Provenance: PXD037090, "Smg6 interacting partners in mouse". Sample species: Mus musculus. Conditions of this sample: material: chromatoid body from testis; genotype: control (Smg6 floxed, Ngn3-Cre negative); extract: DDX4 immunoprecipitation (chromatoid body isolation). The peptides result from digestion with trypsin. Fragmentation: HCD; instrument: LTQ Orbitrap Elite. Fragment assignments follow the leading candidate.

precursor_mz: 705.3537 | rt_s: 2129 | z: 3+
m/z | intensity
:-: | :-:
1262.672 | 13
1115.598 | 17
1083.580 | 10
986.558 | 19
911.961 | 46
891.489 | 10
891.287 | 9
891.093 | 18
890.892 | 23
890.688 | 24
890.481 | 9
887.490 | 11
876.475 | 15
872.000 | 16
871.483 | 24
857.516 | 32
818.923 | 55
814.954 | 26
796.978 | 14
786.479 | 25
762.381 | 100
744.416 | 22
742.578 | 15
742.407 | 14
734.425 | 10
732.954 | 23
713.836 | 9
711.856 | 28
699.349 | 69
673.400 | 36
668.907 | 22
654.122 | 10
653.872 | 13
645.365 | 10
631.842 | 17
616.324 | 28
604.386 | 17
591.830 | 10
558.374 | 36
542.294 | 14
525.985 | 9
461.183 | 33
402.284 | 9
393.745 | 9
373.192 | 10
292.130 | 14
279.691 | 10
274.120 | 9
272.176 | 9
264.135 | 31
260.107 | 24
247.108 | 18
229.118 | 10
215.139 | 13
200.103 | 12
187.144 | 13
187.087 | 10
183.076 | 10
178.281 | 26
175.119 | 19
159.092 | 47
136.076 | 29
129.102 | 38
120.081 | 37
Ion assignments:
m/z 175.119: y1 +R
m/z 402.284: y3 +VK
m/z 558.374: y5 +GV
m/z 279.691: y5^2
m/z 673.400: y6 +D
m/z 786.479: y7 +L
m/z 393.745: y7^2
m/z 857.516: y8 +A
m/z 986.558: y9 +E
m/z 1115.598: y10 +E
m/z 1262.672: y11 +F
m/z 631.842: y11^2
m/z 711.856: y12^2 +C(+57.02)
m/z 762.381: y13^2 +T
m/z 818.923: y14^2 +L
m/z 911.961: y15^2 +W
m/z 292.130: b2 +QY
m/z 274.120: b2-18
m/z 461.183: b3-17
m/z 264.135: a2
m/z 699.349: p-18^3
m/z 187.144: internal LT-28
m/z 215.139: internal LT
m/z 229.118: internal LD
m/z 120.081: immonium F
m/z 136.076: immonium Y
m/z 159.092: immonium W
First choice: QYWLTC(+57.02)FEEALDGVVKR [99%]
Calculated mass: 2113.0303 Da; Bonds covered: 13 of 16; Stretches of unproven order: Q1-Y2, G13-V14, V15-K16